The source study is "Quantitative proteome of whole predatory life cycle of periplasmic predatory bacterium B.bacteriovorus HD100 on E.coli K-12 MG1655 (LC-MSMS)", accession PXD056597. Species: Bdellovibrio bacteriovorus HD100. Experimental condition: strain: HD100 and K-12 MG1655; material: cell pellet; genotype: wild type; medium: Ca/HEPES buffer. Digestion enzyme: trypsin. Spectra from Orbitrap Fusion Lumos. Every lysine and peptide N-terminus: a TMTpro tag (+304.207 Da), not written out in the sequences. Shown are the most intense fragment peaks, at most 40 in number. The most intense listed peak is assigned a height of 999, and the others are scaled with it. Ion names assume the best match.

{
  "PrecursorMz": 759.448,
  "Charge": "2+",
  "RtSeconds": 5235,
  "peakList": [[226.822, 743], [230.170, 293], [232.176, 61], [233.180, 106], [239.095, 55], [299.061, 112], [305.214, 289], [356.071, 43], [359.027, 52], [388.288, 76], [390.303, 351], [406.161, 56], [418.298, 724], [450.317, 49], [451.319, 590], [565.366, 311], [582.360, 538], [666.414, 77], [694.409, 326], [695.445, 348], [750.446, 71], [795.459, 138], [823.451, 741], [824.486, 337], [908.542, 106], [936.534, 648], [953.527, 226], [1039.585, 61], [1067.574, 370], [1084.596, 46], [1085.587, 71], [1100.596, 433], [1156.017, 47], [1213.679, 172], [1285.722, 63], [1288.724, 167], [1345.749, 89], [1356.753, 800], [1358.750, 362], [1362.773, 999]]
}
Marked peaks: 451.319 [y(1)+], 582.360 [y(2)+], 695.445 [y(3)+], 824.486 [y(4)+], 953.527 [y(5)+], 1100.596 [y(6)+], 418.298 [b(1)+], 565.366 [b(2)+], 694.409 [b(3)+], 823.451 [b(4)+], 936.534 [b(5)+], 1067.574 [b(6)+], 390.303 [a(1)+], 666.414 [a(3)+], 795.459 [a(4)+], 908.542 [a(5)+], 1039.585 [a(6)+], 750.446 [precursor-H2O++], 406.161 [internal FEE], 305.214 [cleaved tag]
Assignment: LFEELMK
Confidence: 0.99
Runners-up: none found
Modifications: only the fixed ones
Explained intensity: 60%
Bonds covered: 6 of 6
Species: Bdellovibrio bacteriovorus
Precursor neutral mass: 1516.881 Da